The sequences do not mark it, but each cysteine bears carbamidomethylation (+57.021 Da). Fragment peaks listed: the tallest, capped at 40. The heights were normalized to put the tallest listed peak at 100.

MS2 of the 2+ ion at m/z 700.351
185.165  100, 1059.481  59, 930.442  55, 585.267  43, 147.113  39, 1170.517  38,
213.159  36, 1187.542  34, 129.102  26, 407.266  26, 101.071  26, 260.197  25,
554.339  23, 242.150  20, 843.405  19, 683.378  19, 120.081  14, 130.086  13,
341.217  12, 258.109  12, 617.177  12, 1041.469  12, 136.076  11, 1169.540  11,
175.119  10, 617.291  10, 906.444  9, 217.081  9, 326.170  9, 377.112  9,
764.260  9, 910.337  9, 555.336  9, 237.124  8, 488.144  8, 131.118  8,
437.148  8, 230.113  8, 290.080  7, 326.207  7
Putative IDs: {"VLQESCEFFLK": "99%"}
Monoisotopic mass: 1398.6853 Da; Residues the ladder does not order: V1-L2
Fragment annotation: {"Imm-Q": 101.071, "Imm-F": 120.081, "y1-H2O": 129.102, "y1-NH3": 130.086, "y1": 147.113, "a2": 185.165, "b2": 213.159, "internal-ES": 217.081, "internal-QE-CO": 230.113, "internal-LQ": 242.150, "internal-QE": 258.109, "y2": 260.197, "internal-CE": 290.080, "b3": 341.217, "internal-ESC": 377.112, "y3": 407.266, "internal-CEF": 437.148, "y4": 554.339, "y9-H2O^2+": 585.267, "y5": 683.378, "y6": 843.405, "y7": 930.442, "y8-H2O": 1041.469, "y8": 1059.481, "y9-H2O": 1169.540, "y9-NH3": 1170.517, "y9": 1187.542}

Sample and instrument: Experimental condition: run type: standard. Ions fragmented via HCD. Material: synthetic peptides.